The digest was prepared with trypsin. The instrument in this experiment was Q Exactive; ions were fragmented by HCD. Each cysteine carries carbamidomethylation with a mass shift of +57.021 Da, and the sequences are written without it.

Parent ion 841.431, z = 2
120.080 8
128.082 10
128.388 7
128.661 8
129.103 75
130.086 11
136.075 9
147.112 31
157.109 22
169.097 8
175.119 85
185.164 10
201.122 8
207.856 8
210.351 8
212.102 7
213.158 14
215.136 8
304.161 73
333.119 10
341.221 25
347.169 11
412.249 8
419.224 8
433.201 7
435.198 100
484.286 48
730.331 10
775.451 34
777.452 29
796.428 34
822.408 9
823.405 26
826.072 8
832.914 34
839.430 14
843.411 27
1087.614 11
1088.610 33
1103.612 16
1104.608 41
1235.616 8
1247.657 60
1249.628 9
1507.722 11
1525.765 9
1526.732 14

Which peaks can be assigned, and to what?
136.075 (imm. Y), 157.109 (y_1-H2O), 175.119 (y_1), 304.161 (y_2), 433.201 (y_3), 435.198 (b_3), 822.408 (b_6-NH3), 832.914 (prec-NH3++), 839.430 (b_6), 843.411 (y_7), 1247.657 (y_10), 1507.722 (b_12), 1525.765 (y_12)

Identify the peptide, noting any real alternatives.
RYDYLKPIAEEER
How sure: secure

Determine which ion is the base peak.
m/z 435.198 is assigned as b_3, that is, the first 3 residues (RYD), charge 1+.

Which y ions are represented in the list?
y1, y2, y3, y7, y10 and y12.

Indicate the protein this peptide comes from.
ATP synthase F(0) complex subunit e, mitochondrial (ATP5ME, A0A674GPQ0), residues 127 to 139; it is shared, with other genes numbering 2.

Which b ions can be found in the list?
b3, b6 and b12.